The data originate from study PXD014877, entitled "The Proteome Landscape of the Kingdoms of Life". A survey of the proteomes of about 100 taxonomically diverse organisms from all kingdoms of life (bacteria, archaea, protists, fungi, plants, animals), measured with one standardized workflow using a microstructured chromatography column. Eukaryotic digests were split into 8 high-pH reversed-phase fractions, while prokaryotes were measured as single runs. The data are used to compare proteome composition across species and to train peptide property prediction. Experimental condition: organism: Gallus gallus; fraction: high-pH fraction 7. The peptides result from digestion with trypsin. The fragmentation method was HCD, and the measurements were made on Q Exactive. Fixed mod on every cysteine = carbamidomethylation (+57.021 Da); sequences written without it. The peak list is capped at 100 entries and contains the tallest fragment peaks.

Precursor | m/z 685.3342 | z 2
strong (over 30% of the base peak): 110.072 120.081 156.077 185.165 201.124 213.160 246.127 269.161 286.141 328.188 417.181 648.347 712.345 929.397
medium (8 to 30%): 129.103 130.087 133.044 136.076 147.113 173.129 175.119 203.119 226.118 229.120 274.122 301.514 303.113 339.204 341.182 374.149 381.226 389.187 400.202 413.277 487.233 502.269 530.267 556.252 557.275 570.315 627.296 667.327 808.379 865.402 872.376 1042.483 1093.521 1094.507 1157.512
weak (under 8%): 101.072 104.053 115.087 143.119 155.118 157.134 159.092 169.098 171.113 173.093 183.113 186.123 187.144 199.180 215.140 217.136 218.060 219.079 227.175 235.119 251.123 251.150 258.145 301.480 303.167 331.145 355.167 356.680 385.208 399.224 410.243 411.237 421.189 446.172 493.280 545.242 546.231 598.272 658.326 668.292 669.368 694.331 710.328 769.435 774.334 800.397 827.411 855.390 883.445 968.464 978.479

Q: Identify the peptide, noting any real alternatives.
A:
* VLDIGCPQLAM[Oxidation]H | secure, 99%

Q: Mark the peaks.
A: 156.08 -> y1, 303.11 -> y2, 374.15 -> y3, 487.23 -> y4, 712.35 -> y6, 356.68 -> y6++, 872.38 -> y7, 929.40 -> y8, 1042.48 -> y9, 1157.51 -> y10, 213.16 -> b2, 328.19 -> b3, 658.33 -> b6, 883.45 -> b8, 598.27 -> y5-NH3, 648.35 -> y6-CH4SO, 808.38 -> y7-CH4SO, 865.40 -> y8-CH4SO, 978.48 -> y9-CH4SO, 627.30 -> y11-NH3++, 185.17 -> a2, 143.12 -> int. IG-CO, 171.11 -> int. IG, 201.12 -> int. LD-CO, 218.06 -> int. GC, 219.08 -> int. AM[Oxidation], 226.12 -> int. PQ, 229.12 -> int. LD, 286.14 -> int. DIG, 331.15 -> int. IGC, 339.20 -> int. PQL, 399.22 -> int. LDIG, 410.24 -> int. PQLA, 446.17 -> int. DIGC, 557.28 -> int. PQLAM[Oxidation], 101.07 -> immonium Q, 104.05 -> immonium M, 110.07 -> immonium H, 133.04 -> immonium C(cam)

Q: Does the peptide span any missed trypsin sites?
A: No missed sites.

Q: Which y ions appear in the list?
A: y1, y2, y3, y4, y6, y7, y8, y9 and y10.